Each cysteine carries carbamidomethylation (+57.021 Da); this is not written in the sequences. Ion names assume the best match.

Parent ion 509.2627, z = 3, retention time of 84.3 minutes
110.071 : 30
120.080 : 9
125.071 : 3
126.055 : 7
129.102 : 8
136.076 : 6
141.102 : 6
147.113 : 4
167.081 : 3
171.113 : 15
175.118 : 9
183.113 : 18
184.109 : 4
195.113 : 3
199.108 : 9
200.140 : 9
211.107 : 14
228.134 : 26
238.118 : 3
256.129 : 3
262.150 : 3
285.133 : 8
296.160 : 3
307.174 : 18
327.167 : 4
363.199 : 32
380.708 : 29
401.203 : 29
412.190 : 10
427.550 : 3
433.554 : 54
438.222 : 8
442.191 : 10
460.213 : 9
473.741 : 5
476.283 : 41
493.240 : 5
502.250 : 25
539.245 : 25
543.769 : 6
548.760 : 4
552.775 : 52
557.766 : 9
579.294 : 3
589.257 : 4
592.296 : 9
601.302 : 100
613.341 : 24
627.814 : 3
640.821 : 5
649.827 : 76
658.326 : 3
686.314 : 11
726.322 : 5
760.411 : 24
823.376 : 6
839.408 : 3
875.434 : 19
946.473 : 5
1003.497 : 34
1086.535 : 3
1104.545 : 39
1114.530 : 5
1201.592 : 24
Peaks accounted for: y1 +R (175.118); y2 +S (262.150); y3 +T (363.199); y4 +I (476.283); y5 +H (613.341); y5++ (307.174); y6 +F (760.411); y6++ (380.708); y7 +D (875.434); y7++ (438.222); y8 +A (946.473); y8++ (473.741); y9 +G (1003.497); y9++ (502.250); y10 +T (1104.545); y10++ (552.775); y11 +P (1201.592); y11++ (601.302); y11+++ (401.203); y12++ +P (649.827); y12+++ (433.554); b2 +IN (228.134); y10-H2O (1086.535); y10-H2O++ (543.769); y11-H2O++ (592.296); y12-H2O++ (640.821); b2-NH3 (211.107); a2 (200.140); internal-PT-CO (171.113); internal-PP (195.113); internal-PT (199.108); internal-PTG-H2O (238.118); internal-PTG (256.129); internal-FH (285.133); internal-PPT (296.160); internal-PTGA (327.167); internal-PTGAD (442.191); internal-PPTGAD (539.245); internal-PTGADF (589.257); imm(H) (110.071); imm(F) (120.080)
Assignment: INPPTGADFHITSR
Match confidence: very strong, 99%
Not ruled out: none in contention
Molecular formula: C67H104N20O21
Monoisotopic mass: 1524.7685 Da
Bonds covered: 12 of 13
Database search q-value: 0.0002
Precursor neutral mass: 1524.766 Da
Order not shown by the fragments: I1-N2

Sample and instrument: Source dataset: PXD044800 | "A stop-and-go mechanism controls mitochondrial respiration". The sample under study is from Saccharomyces cerevisiae. Sample conditions: material: mitochondria. Digestion enzyme: trypsin. What were the spectra measured on? Orbitrap Exploris 480.